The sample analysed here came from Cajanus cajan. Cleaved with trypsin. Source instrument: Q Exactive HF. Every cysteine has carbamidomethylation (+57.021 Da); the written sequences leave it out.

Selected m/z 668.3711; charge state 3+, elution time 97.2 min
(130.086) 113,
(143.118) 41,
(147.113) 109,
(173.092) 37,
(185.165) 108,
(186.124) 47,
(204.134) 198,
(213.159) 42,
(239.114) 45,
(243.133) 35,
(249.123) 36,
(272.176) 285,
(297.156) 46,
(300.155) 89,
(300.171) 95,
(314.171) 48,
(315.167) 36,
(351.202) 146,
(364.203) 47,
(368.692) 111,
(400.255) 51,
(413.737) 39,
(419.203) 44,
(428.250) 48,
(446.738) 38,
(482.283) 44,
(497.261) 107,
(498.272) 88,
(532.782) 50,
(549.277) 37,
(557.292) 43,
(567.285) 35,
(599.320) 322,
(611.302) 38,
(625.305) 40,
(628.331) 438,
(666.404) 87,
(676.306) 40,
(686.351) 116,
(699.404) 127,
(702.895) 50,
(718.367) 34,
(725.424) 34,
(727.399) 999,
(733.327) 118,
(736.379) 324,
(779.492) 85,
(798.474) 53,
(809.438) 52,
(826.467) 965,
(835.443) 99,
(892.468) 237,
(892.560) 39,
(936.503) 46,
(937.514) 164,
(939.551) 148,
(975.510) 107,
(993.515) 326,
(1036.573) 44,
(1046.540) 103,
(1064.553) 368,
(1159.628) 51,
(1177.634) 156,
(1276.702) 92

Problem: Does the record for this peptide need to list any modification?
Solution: No modification to report.

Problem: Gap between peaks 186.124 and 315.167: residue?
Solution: That is a gap of 129.043, so it matches glutamate (E) (residue mass 129.043).

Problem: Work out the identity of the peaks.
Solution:
- 147.113: y1
- 204.134: y2
- 351.202: y3
- 498.272: y4
- 599.320: y5
- 736.379: y6
- 368.692: y6^2
- 835.443: y7
- 892.468: y8
- 446.738: y8^2
- 993.515: y9
- 497.261: y9^2
- 1064.553: y10
- 532.782: y10^2
- 1177.634: y11
- 1276.702: y12
- 186.124: b2
- 315.167: b3
- 428.250: b4
- 557.292: b5
- 628.331: b6
- 727.399: b7
- 364.203: b7^2
- 826.467: b8
- 413.737: b8^2
- 939.551: b9
- 702.895: b14^2
- 130.086: y1-17
- 718.367: y6-18
- 975.510: y9-18
- 1046.540: y10-18
- 1159.628: y11-18
- 297.156: b3-18
- 611.302: b6-17
- 809.438: b8-17
- 400.255: a4
- 699.404: a7
- 798.474: a8
- 173.092: internal AT
- 185.165: internal VI-28
- 213.159: internal VI
- 239.114: internal HT
- 243.133: internal EI
- 249.123: internal TF
- 300.155: internal GEI
- 314.171: internal IEA

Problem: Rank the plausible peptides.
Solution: KGEIEAVVIATGVHTFFGK (0.99)

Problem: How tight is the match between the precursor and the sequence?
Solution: By calculation the m/z is 668.3702, which means an error of +1.4 ppm.